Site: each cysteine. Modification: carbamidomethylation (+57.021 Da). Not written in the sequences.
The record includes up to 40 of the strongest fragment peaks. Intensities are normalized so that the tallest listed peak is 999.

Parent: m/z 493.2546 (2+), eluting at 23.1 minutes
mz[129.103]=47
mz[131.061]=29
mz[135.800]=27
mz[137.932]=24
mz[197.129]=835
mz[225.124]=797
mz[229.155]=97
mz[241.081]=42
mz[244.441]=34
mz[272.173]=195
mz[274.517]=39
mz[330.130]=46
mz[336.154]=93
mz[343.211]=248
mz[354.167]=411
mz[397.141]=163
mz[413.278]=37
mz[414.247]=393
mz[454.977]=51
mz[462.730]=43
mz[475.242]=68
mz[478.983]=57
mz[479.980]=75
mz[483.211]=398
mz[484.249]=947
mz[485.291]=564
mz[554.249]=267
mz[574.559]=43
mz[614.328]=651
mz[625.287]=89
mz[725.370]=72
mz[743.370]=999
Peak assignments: 272.173 -> y(2) +PR, 343.211 -> y(3) +A, 414.247 -> y(4) +A, 614.328 -> y(6) +EA, 743.370 -> y(7) +E, 225.124 -> b(2)-H2O, 354.167 -> b(3)-H2O, 483.211 -> b(4)-H2O, 554.249 -> b(5)-H2O, 625.287 -> b(6)-H2O, 484.249 -> precursor-H2O²⁺, 330.130 -> int(EEA)
Call: (+42.01)-TVEEAAAPR - firm
PTMs: acetylation on the N-terminus | Monoisotopic mass: 984.4876 Da | Precursor error: +7.1 ppm | Matched intensity: 69% | Cleavages seen: 5 of 8 | Protein: Calcium/calmodulin-dependent protein kinase type IV (CAMK4, Q16566) | Location: 443-451 | Observed mass: 984.495 Da | Order taken from the database: T1-V2, E4-A5, P8-R9

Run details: Source species: Homo sapiens. The enzyme used for digestion was trypsin. Fragmentation used: HCD.